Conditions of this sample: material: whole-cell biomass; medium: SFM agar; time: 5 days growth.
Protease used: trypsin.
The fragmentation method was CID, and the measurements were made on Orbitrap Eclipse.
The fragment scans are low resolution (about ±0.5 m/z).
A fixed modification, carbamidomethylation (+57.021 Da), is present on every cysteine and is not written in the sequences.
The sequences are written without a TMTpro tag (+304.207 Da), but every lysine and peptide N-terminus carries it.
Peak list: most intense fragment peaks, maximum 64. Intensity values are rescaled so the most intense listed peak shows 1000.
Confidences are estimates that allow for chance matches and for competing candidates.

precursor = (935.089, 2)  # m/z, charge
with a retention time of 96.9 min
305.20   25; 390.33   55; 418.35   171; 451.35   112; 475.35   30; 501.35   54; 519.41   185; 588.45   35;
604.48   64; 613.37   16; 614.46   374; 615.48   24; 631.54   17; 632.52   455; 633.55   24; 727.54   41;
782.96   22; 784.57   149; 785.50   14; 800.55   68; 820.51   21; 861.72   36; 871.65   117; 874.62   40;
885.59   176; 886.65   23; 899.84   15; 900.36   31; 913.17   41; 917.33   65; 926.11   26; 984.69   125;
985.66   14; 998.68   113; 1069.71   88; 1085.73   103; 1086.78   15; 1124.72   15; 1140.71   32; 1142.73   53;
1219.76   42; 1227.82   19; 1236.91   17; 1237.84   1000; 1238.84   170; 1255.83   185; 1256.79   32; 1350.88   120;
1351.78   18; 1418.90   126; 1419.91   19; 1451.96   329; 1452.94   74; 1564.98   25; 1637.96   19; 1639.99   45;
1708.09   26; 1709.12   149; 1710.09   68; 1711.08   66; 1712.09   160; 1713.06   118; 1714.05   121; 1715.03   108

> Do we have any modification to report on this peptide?
No, there is none to report.

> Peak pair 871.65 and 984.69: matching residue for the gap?
Delta = 113.04; match: leucine or isoleucine (L/I) (residue mass 113.08).

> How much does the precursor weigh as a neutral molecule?
1868.163 Da, from (m/z − 1.00728) × 2.

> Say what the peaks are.
y1 +K: 451.35
y2 +Y: 614.46
y3 +I: 727.54
y4 +G: 784.57
y5 +T: 885.59
y6 +L: 998.68
y7 +A: 1069.71
y8 +A: 1140.71
y9 +P: 1237.84
y10 +L: 1350.88
y11 +T: 1451.96
b1 +I: 418.35
b2 +T: 519.41
b3 +L: 632.52
b5 +PA: 800.55
b6 +A: 871.65
b7 +L: 984.69
b8 +T: 1085.73
b9 +G: 1142.73
b10 +I: 1255.83
b11 +Y: 1418.90
y9-18: 1219.76
b2-18: 501.35
b9-18: 1124.72
a1: 390.33
a3: 604.48
prec-18(2+): 926.11
b3+i: 633.55
y4+i: 785.50
y5+i: 886.65
b7+i: 985.66
b8+i: 1086.78
y9+i: 1238.84
b10+i: 1256.79
y10+i: 1351.78
b11+i: 1419.91
y11+i: 1452.94

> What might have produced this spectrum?
ITLPAALTGIYK
P(correct): 99%

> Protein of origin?
Nudix hydrolase family protein (KY5_4215c, A0A291QCP4), residues 62 to 73.